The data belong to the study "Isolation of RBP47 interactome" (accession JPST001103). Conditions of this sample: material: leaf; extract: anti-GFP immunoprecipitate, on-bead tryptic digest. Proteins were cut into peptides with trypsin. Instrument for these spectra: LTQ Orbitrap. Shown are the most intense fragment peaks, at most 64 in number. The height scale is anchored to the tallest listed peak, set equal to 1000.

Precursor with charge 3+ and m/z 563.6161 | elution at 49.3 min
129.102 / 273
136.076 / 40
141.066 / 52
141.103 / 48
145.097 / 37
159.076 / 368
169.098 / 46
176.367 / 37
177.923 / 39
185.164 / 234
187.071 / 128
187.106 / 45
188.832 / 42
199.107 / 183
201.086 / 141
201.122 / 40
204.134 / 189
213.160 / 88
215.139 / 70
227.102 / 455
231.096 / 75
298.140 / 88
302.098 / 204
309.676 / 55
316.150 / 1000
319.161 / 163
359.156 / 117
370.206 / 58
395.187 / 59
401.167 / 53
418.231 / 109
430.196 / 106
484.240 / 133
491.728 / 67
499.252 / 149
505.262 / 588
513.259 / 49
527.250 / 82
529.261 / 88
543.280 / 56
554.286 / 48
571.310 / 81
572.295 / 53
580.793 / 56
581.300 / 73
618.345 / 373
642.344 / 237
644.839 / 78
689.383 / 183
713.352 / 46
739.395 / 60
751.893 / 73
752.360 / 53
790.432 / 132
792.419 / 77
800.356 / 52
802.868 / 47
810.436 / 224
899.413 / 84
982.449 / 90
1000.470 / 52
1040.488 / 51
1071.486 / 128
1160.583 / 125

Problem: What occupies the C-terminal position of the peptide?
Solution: K, that is, lysine.

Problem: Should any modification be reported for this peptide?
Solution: No modification to report.

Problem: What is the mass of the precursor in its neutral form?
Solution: 1687.826 Da. Working: subtract the proton mass 1.00728 from the m/z, then multiply by 3.

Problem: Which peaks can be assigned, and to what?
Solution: [(129.102, "y1-H2O+"), (159.076, "a2+"), (187.071, "b2+"), (187.106, "y2-NH3+"), (201.122, "IS internal"), (204.134, "y2+"), (231.096, "ET internal"), (302.098, "b3+"), (309.676, "y6++"), (319.161, "y3+"), (359.156, "GETA internal"), (370.206, "KPSG internal"), (401.167, "b4+"), (418.231, "y4+"), (491.728, "b10-H2O++"), (505.262, "y5+"), (527.250, "b11-H2O++"), (529.261, "b5+"), (580.793, "y12++"), (581.300, "y12++ M+1"), (618.345, "y6+"), (644.839, "y13++"), (689.383, "y7+"), (713.352, "b7+"), (751.893, "y15++"), (752.360, "b8-H2O+"), (790.432, "y8+"), (899.413, "b9+"), (982.449, "b10-H2O+"), (1071.486, "b11+"), (1160.583, "y12+")]

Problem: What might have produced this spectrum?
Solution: DADVKPSGETAISVDGK
Chance of being right: 0.99

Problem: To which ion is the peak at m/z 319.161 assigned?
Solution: m/z 319.161 is labelled y3+, which refers to the last 3 residues (DGK), charge 1+.

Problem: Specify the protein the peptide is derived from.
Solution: Glyceraldehyde-3-phosphate dehydrogenase GAPA1, chloroplastic (GAPA1, P25856), residues 116 to 132 (other genes whose proteins hold it: 1).